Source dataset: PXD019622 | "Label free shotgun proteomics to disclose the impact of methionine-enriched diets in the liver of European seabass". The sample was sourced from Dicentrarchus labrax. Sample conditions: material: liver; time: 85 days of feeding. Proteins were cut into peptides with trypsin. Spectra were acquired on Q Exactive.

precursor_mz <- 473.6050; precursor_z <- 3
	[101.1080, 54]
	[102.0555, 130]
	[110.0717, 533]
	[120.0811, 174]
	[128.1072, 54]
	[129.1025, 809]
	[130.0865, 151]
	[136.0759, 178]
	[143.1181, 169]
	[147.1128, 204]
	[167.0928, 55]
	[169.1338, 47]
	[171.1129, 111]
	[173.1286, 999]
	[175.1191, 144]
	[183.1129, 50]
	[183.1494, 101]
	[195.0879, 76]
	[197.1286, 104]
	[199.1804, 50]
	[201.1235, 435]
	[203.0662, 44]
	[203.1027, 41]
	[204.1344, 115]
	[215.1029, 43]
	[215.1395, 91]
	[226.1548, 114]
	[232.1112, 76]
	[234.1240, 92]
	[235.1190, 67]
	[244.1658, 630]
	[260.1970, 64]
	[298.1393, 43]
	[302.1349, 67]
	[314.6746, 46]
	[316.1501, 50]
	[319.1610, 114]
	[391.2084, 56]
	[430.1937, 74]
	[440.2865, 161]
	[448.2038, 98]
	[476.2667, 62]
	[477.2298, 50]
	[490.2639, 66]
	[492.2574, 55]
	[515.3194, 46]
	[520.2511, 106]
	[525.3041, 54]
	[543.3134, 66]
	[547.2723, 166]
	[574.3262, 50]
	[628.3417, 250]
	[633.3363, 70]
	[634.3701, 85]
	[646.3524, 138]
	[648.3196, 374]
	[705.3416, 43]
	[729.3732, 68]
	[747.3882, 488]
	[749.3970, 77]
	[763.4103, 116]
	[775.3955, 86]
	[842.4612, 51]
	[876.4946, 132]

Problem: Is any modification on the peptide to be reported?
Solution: No reportable modification.

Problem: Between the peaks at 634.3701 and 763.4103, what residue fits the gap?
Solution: Delta = 129.0402; match: glutamate (E) (residue mass 129.0426).

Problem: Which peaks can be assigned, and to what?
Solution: 129.10 -> y1-18; 244.17 -> y2; 110.07 -> immonium H; 628.34 -> b12-17(2+); 147.11 -> y1; 440.29 -> y4; 130.09 -> y1-17; 876.49 -> y8; 102.06 -> immonium E; 763.41 -> y7; 226.15 -> y2-18; 634.37 -> y6; 302.13 -> internal VDS; 490.26 -> b9(2+); 543.31 -> b5; 391.21 -> internal GHPV; 101.11 -> a1; 525.30 -> b5-18; 842.46 -> b8; 316.15 -> internal DSI; 515.32 -> a5; 298.14 -> internal DSI-18

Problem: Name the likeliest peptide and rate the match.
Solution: KVDSILEGHPVPK
Certainty: 0.99

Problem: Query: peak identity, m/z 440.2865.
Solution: The signal at m/z 440.2865 corresponds to y4, namely the last 4 residues (PVPK), charge 1+.

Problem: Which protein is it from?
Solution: transketolase (A0A8C4HC20), residues 118 to 130 (not unique: other genes encoding it, 5).